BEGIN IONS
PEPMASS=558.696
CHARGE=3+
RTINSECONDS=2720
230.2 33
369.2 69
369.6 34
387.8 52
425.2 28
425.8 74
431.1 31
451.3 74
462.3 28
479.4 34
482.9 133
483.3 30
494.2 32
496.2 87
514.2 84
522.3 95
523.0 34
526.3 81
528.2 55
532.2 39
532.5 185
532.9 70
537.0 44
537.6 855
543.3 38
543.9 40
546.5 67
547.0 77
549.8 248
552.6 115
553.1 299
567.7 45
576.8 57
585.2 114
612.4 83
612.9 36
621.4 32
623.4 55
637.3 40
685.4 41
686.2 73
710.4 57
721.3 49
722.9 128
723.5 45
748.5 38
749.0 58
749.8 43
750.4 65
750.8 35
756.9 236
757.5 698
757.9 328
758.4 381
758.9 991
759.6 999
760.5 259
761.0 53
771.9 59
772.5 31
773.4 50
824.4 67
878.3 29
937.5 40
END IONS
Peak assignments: 451.3: y1 +K[+304.2071] | 522.3: y2 +A | 623.4: y3 +T | 710.4: y4 +S | 824.4: y5 +N | 937.5: y6 +L | 482.9: b3²⁺ +[+304.2071]-K[+304.2071]LN | 526.3: b4²⁺ +S | 612.4: b6²⁺ +TA | 553.1: precursor-H2O³⁺
ID: [+304.2071]-K[+304.2071]LNSTAK[+304.2071] (prob. 0.90)
Modifications: a TMTpro tag on the N-terminus, a TMTpro tag on K1 and a TMTpro tag on K7 | Calculated monoisotopic mass: 1673.0657 Da | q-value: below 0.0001 | Observed mass: 1673.066 Da

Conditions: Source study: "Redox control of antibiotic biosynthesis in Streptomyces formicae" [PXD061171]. Sample source (organism): Streptomyces formicae. Sample details: material: whole-cell biomass; medium: SFM agar; time: 5 days growth. Digestion protease: trypsin. Precursors were fragmented using CID; instrument: Orbitrap Eclipse. MS2 resolution: low (0.5 m/z tolerance).